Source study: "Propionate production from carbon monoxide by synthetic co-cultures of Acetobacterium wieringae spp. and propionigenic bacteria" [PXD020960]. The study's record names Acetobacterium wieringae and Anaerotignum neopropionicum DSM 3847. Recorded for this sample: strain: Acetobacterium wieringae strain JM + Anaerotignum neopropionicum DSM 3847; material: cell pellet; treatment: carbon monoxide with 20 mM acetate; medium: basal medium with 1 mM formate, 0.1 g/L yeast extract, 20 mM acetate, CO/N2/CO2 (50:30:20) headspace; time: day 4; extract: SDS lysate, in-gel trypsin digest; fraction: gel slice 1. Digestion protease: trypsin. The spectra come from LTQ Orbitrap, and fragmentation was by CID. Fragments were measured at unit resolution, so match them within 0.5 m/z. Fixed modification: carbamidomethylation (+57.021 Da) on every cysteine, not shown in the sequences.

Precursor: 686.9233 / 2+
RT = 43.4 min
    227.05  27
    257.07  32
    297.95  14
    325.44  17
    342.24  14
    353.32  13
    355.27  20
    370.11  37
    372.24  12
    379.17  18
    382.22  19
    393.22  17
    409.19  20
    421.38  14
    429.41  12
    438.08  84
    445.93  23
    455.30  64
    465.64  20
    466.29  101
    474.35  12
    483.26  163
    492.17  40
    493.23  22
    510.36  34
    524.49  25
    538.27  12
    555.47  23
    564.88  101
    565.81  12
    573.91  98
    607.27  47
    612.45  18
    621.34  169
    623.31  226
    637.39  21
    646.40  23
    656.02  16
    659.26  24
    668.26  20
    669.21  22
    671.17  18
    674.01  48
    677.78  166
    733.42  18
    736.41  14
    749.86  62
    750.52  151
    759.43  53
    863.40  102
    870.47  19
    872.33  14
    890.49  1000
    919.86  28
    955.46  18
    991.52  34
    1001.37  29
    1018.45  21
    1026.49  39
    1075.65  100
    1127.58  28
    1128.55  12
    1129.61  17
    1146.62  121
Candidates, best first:
- LLAGQPGIIQHLL (99%)
Modified residues: none | Precursor error: +6.0 ppm | Matched intensity: 72% | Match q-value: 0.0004 | Neutral mass: 1371.832 Da | Specificity: one end was not made by the enzyme | Order not fixed by the main ion series: P6-G7
Ions assigned: y(3) (382.22); y(4) (510.36); y(5) (623.31); y(8) (890.49); y(8)(2+) (445.93); y(9) (1018.45); y(10) (1075.65); y(11) (1146.62); y(11)(2+) (573.91); b(5) (483.26); b(7) (637.39); b(8) (750.52); b(9) (863.40); b(10) (991.52); b(11)(2+) (564.88); b(12)(2+) (621.34); y(4)-H2O (492.17); b(5)-NH3 (466.29); a(5) (455.30); p-H2O(2+) (677.78)